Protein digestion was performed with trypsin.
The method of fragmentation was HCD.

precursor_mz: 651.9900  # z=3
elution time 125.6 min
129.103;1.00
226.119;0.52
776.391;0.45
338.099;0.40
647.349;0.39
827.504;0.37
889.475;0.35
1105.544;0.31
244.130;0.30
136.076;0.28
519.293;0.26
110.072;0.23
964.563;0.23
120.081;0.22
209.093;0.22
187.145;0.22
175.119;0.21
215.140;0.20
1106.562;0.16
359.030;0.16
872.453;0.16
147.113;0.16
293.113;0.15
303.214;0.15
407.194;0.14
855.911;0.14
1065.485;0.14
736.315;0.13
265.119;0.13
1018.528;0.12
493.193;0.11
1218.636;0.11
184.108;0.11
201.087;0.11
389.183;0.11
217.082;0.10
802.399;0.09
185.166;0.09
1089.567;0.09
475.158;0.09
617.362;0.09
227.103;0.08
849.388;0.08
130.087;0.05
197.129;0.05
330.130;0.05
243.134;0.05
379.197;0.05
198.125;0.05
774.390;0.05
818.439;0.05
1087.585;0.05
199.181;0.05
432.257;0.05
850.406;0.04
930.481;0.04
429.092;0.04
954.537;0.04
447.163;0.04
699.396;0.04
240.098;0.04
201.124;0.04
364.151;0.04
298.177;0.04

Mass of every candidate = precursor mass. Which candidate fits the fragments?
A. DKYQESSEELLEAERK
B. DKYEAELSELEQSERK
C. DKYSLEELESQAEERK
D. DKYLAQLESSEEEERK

B. Counting the matched b and y ions gives 7 for A, 16 for B, 8 for C and 7 for D.

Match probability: 0.90
Interpreted peaks: y(1)-H2O at 129.103; y(1)-NH3 at 130.087; immonium Y at 136.076; y(1) at 147.113; int EA at 201.087; int LS at 201.124; int EL-CO at 215.140; int SE at 217.082; b(2)-H2O at 226.119; b(2)-NH3 at 227.103; int EL at 243.134; b(2) at 244.130; int YE-CO at 265.119; int YE at 293.113; y(2) at 303.214; int EAE at 330.130; int YEA at 364.151; a(3) at 379.197; b(3)-H2O at 389.183; b(3) at 407.194; y(3) at 432.257; int YEAE at 493.193; y(4) at 519.293; y(5) at 647.349; b(6) at 736.315; y(13)++ at 774.390; y(6) at 776.391; y(14)++ at 855.911; y(7)-NH3 at 872.453; y(7) at 889.475; y(8) at 1018.528; b(9) at 1065.485; y(9) at 1105.544; y(10) at 1218.636